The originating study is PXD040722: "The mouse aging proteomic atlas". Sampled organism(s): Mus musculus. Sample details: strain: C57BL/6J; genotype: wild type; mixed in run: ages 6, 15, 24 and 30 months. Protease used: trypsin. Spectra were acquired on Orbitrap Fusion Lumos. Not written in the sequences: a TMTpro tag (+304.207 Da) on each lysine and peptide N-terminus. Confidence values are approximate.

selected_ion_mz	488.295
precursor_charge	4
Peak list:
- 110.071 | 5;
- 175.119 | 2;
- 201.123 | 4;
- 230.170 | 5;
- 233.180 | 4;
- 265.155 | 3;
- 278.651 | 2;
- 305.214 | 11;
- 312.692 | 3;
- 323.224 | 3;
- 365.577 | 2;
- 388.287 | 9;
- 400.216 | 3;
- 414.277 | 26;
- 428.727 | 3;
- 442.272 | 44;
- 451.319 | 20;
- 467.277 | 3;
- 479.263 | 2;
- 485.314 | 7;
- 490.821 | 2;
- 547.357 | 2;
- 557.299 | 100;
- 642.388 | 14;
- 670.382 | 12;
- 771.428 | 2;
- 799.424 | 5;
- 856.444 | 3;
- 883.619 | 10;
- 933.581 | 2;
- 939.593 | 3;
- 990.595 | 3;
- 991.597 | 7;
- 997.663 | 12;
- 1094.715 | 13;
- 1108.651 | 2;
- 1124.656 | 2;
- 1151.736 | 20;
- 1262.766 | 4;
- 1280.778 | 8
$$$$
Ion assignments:
mz,ion
110.071,imm(H)
305.214,tag ion
365.577,y4+++
400.216,b4++
414.277,a1
428.727,b5++
442.272,b1
451.319,y1
490.821,y3-NH3++
557.299,b2
642.388,a3
670.382,b3
771.428,a4
799.424,b4
856.444,b5
883.619,y2
997.663,y3
1094.715,y4
1151.736,y5
1262.766,y6-H2O
1280.778,y6
Suggested sequence: HDLEGPNKK
Estimated confidence: very high
Elemental formula: C68[13C]21H147N17[15N]6O24
Intensity explained: 82%
Backbone bonds with an ion: 8 of 8
Order taken from the database: none